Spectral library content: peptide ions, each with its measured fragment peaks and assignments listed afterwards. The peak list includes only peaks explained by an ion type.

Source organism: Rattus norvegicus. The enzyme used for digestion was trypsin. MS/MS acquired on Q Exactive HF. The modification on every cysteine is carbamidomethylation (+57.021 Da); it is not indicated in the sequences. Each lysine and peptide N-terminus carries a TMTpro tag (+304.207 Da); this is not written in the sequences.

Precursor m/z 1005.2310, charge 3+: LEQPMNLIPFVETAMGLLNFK
```text
120.081[104] imm(F)
245.129[193] internal-PF
305.214[72] whole tag
343.143[145] internal-PMN
344.197[103] internal-PFV
418.299[77] b1
451.320[391] y1
473.239[81] internal-PFVE
547.343[66] b2
598.388[182] y2
675.400[557] b3
712.431[286] y3
772.453[98] b4
825.514[267] y4
903.494[57] b5
938.600[60] y5
995.622[190] y6
1017.536[340] b6
1126.665[117] y7
1130.619[999] b7
1197.700[57] y8
1243.704[856] b8
```
P(correct): 0.99